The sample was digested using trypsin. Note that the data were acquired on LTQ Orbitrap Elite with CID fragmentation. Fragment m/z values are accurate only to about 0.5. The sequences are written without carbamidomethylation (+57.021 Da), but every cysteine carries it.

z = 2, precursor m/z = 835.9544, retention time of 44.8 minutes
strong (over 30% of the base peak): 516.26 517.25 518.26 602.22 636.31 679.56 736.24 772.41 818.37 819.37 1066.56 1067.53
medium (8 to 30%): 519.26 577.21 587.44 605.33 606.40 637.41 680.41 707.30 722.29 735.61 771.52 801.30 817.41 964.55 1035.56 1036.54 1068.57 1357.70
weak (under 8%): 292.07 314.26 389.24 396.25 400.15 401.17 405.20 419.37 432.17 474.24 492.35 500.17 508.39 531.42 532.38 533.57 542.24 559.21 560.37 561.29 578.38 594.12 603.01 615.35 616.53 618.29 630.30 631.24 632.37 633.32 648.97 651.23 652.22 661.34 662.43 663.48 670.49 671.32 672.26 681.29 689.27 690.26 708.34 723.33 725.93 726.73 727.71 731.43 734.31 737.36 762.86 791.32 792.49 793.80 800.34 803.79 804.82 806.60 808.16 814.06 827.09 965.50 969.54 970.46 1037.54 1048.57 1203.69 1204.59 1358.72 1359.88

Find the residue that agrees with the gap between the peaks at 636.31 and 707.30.
Spacing 70.99 -> alanine (A), residue mass 71.04.

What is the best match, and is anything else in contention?
TVLPGHPYVAPPTHGK
Conf.: 0.99

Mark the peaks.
[(679.56, "y13(2+)"), (1066.56, "y10"), (636.31, "y6"), (1067.53, "y10 isotope"), (602.22, "y11(2+)"), (736.24, "y14(2+)"), (1035.56, "b10"), (605.33, "b6"), (637.41, "y6 isotope"), (1357.70, "y13"), (964.55, "b9"), (707.30, "y7"), (577.21, "a6"), (587.44, "b6-H2O"), (1036.54, "b10 isotope"), (606.40, "b6 isotope"), (618.29, "y6-H2O"), (1358.72, "y13 isotope"), (1048.57, "y10-H2O"), (708.34, "y7 isotope"), (1203.69, "y11"), (969.54, "y9"), (965.50, "b9 isotope"), (970.46, "y9 isotope"), (1204.59, "y11 isotope"), (314.26, "b3")]

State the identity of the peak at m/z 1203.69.
At m/z 1203.69: y11, corresponding to the last 11 residues (HPYVAPPTHGK), charge 1+.

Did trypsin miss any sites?
No missed cleavages.

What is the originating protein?
Rqc2 homolog RqcH (rqcH, A0A7V9Z4V4), residues 155 to 170.